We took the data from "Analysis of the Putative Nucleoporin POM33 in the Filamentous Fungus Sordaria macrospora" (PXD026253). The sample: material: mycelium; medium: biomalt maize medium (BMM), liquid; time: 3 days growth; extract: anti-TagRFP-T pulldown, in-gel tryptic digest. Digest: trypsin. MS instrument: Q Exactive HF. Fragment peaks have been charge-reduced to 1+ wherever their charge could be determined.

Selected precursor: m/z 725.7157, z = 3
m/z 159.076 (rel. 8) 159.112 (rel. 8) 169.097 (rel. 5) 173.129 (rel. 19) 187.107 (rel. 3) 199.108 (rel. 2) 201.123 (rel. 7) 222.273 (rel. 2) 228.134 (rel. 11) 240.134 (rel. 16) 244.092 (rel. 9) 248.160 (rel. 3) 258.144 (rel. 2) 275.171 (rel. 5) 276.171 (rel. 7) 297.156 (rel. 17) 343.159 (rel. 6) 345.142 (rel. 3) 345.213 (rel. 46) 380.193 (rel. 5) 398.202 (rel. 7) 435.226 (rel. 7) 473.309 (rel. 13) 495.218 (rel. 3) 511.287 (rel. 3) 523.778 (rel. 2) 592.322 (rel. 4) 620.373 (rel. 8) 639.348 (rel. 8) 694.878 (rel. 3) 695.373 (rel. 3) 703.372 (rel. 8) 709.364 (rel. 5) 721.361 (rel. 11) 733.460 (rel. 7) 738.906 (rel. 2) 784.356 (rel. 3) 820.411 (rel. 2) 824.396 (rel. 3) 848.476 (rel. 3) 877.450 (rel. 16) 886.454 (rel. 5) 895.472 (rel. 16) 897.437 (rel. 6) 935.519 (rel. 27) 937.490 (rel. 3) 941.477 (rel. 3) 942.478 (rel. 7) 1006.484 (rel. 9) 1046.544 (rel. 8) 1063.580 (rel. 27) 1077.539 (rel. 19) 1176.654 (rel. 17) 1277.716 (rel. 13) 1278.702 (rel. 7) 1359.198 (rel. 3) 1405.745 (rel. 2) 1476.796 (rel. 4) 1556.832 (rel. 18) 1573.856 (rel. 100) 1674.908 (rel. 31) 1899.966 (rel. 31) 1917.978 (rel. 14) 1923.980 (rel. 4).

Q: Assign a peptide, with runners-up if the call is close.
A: ASVQDTPAQTLQSDIFKPTK, near certain

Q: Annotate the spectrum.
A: 159.08 [b2] | 159.11 [internal SV-28] | 169.10 [internal PA] | 187.11 [internal SV] | 199.11 [internal TP] | 228.13 [internal VQ] | 240.13 [b3-18] | 244.09 [internal QD] | 248.16 [y2] | 258.14 [b3] | 276.17 [internal FK] | 297.16 [internal PAQ] | 343.16 [internal VQD] | 345.14 [internal QDT] | 345.21 [y3] | 398.20 [internal TPAQ] | 473.31 [y4] | 511.29 [internal PAQTL] | 523.78 [y9-17^2] | 620.37 [y5] | 639.35 [y11^2] | 694.88 [y12-17^2] | 695.37 [y12-17^2 M+1] | 733.46 [y6] | 738.91 [y13^2] | 848.48 [y7] | 886.45 [y16-18^2] | 895.47 [y16^2] | 935.52 [y8] | 1006.48 [b19-17^2] | 1046.54 [y9-17] | 1063.58 [y9] | 1176.65 [y10] | 1277.72 [y11] | 1405.75 [y12] | 1476.80 [y13] | 1556.83 [y14-17] | 1573.86 [y14] | 1674.91 [y15] | 1899.97 [y17-18] | 1917.98 [y17]

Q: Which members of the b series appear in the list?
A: b2 and b3.